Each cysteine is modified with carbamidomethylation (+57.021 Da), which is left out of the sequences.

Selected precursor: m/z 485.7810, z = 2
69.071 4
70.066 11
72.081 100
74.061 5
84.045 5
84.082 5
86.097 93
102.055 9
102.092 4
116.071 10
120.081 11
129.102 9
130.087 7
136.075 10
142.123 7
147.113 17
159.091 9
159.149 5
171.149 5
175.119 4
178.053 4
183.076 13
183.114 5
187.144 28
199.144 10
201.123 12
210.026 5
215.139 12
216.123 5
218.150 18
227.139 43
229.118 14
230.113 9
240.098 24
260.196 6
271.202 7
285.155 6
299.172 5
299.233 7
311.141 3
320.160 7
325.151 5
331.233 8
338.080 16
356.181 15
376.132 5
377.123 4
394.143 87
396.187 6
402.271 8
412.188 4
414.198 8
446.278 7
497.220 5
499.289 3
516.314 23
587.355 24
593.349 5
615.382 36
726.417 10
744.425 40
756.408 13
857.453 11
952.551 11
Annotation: y1 147.113, y2 218.150, y3 331.233, y4 402.271, y5 516.314, y6 615.382, y7 744.425, b2 227.139, b3 356.181, y1-H2O 129.102, y1-NH3 130.087, y2-NH3 201.123, y5-NH3 499.289, y7-H2O 726.417, a2 199.144, int VE 229.118, int VNA 285.155, int NAL 299.172, int EVNA 414.198, imm. V 72.081, imm. E-H2O 84.045, imm. K-NH3 84.082, imm. L/I 86.097, imm. E 102.055
Putative peptide: [+27.9949]-VVEVNALAK
Estimated probability: 85%
Other possibilities: other (confidence 15%)
Mods: formylation on the N-terminus | Calculated mass: 969.5495 Da | Error: -2.1 ppm | Intensity explained: 54% | Backbone bonds with an ion: 7 of 8 | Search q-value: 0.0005 | Measured neutral mass: 969.547 Da

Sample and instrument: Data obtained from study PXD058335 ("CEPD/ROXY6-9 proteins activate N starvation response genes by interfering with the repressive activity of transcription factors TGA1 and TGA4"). The sample under study is from Arabidopsis thaliana. Sample conditions: strain: Col-0; material: root; treatment: biotin 150 µM, 1 h; extract: streptavidin pull-down of biotinylated proteins. Enzyme: trypsin. Measured on Q Exactive HF. Multiply charged fragments may be listed at their singly charged m/z, since the data were charge-deconvoluted.